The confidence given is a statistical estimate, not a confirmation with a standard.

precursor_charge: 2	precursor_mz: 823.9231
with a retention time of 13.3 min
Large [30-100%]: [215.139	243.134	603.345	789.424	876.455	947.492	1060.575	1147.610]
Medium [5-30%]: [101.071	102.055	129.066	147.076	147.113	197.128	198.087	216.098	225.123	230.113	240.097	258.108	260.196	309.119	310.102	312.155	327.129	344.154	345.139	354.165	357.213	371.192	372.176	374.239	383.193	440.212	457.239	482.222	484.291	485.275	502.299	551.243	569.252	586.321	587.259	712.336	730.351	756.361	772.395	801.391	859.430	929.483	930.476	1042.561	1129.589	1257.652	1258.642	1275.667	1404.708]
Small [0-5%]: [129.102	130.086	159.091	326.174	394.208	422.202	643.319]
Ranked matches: {"ELEQSLASWTQNLK": 0.99}
Mods: none; Molecular formula: C72H115N19O25; Calculated monoisotopic mass: 1645.8312 Da; Precursor mass error: +0.3 ppm; Intensity explained: 83%
Marked peaks:
mz,ion
947.492,y(8)
876.455,y(7)
215.139,a(2)
1147.610,y(10)
603.345,y(5)
1060.575,y(9)
789.424,y(6)
243.134,b(2)
240.097,int EQ-H2O
374.239,y(3)
225.123,b(2)-H2O
354.165,b(3)-H2O
502.299,y(4)
569.252,b(5)-H2O
102.055,a(1)
327.129,int EQS-H2O
258.108,int EQ
485.275,y(4)-NH3
1258.642,y(11)-NH3
1275.667,y(11)
147.113,y(1)
372.176,b(3)
1257.652,y(11)-H2O
371.192,int LEQ
344.154,int TQN
198.087,int QS-H2O
1129.589,y(10)-H2O
101.071,Imm-Q
1404.708,y(12)
357.213,y(3)-NH3
482.222,b(4)-H2O
216.098,int QS
586.321,y(5)-NH3
859.430,y(7)-NH3
230.113,int TQ
260.196,y(2)
929.483,y(8)-H2O
772.395,y(6)-NH3
345.139,int EQS
1042.561,y(9)-H2O
457.239,int TQNL
159.091,Imm-W
130.086,y(1)-NH3
129.102,y(1)-H2O

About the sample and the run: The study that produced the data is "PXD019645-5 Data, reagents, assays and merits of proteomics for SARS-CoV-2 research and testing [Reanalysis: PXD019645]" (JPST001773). The protein sample was treated with trypsin for digestion. Spectra were acquired on Orbitrap Fusion Lumos.